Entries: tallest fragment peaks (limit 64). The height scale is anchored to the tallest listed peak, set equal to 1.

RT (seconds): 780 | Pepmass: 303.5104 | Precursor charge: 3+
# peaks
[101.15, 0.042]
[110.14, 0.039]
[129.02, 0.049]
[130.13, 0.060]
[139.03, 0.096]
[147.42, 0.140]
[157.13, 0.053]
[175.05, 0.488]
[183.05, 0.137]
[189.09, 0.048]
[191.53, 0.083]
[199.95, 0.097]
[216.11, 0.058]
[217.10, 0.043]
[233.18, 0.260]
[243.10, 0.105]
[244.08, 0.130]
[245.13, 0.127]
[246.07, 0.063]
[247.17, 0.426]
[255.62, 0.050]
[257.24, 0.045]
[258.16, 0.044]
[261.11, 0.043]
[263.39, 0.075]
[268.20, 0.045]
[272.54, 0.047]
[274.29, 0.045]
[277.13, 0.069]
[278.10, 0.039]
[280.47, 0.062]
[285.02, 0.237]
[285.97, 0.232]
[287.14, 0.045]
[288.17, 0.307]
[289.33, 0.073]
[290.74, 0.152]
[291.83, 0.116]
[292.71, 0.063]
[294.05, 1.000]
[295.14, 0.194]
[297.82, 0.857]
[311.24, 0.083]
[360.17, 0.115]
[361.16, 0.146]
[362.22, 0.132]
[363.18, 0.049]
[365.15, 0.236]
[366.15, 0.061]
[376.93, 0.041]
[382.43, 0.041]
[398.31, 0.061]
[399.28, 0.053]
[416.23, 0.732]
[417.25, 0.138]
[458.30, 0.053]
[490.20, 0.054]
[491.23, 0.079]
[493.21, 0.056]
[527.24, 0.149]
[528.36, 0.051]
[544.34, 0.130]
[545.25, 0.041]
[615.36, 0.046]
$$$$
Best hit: RHAQQIR
Conf.: confident
Modified residues: none
Molecular formula: C37H65N17O10
Theoretical neutral mass: 907.5100 Da
Error: -0.7 ppm
Explained intensity: 56%
Cleavages seen: 5 of 6
Order not shown by the fragments: R1-H2
Ions assigned: 175.05 [y1]; 288.17 [y2]; 416.23 [y3]; 544.34 [y4]; 615.36 [y5]; 294.05 [b2]; 365.15 [b3]; 183.05 [b3(2+)]; 493.21 [b4]; 247.17 [b4(2+)]; 311.24 [b5(2+)]; 527.24 [y4-17]; 277.13 [b2-17]; 297.82 [precursor-18(3+)]; 366.15 [b3 M+1]; 417.25 [y3 M+1]; 528.36 [y4-17 M+1]; 545.25 [y4 M+1]

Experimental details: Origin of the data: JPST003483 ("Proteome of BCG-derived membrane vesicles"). Organism(s): Mycobacterium tuberculosis variant bovis BCG. The sample: strain: BCG; material: membrane vesicles; extract: SDS-PAGE in-gel tryptic digest. Digestion was done with trypsin. Instrument used: LTQ Orbitrap Velos Pro. Expect fragment mass errors of up to 0.5 m/z.